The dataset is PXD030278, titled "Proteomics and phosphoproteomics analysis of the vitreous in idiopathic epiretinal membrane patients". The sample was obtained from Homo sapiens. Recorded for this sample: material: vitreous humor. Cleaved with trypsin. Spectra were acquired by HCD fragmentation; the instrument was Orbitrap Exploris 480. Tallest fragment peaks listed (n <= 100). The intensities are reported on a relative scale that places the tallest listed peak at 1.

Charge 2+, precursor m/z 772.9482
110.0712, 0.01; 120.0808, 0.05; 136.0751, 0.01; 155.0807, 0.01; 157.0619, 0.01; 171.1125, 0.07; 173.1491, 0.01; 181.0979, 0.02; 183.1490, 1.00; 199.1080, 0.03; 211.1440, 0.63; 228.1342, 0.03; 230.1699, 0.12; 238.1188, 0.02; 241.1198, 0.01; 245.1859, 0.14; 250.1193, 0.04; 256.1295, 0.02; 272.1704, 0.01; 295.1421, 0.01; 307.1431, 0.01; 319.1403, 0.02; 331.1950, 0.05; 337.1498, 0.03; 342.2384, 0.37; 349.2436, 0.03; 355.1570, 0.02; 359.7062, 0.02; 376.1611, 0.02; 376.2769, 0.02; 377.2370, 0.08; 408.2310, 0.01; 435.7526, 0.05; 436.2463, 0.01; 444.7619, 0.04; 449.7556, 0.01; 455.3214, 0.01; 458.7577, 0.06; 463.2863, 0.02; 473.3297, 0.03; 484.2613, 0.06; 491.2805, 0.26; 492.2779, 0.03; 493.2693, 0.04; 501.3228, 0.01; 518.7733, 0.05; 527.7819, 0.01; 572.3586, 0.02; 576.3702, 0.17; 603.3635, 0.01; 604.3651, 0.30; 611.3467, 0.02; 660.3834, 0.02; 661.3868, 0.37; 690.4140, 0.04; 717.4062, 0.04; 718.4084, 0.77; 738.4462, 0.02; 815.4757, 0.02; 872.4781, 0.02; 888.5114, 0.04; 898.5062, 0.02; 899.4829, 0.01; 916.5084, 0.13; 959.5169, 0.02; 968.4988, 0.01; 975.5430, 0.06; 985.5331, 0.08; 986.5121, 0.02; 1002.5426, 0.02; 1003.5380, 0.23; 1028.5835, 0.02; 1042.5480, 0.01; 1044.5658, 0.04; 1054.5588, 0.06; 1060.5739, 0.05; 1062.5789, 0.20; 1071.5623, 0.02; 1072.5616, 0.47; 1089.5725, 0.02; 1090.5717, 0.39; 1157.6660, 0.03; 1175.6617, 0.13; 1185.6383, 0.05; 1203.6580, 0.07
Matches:
  (tmt)-FNIGGPTSSIPIL	99%
Calculated mass: 1543.8813 Da | Precursor mass error: +0.4 ppm | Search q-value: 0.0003 | Taxon: Homo sapiens | Measured neutral mass: 1543.882 Da | Termini: one end was not made by the enzyme | Order not shown by the fragments: P6-T7
What each peak is: {"Imm-F": 120.08, "int. GP": 155.08, "int. IG": 171.11, "int. PT-H2O": 181.10, "int. IP-CO": 183.15, "int. PT": 199.11, "int. IP": 211.14, "int. NI": 228.13, "intact tag": 230.17, "int. GPT-H2O": 238.12, "y2": 245.19, "int. GPT": 256.13, "y3": 342.24, "a1": 349.24, "b1": 377.24, "y4": 455.32, "a2": 463.29, "b2": 491.28, "a3": 576.37, "b3": 604.37, "b4": 661.39, "a5": 690.41, "b5": 718.41, "a7": 888.51, "b7-H2O": 898.51, "b7-NH3": 899.48, "b7": 916.51, "a8": 975.54, "b8-H2O": 985.53, "b8-NH3": 986.51, "b8": 1003.54, "a9": 1062.58, "b9-H2O": 1072.56, "b9": 1090.57, "a10": 1175.66, "b10-H2O": 1185.64, "b10": 1203.66}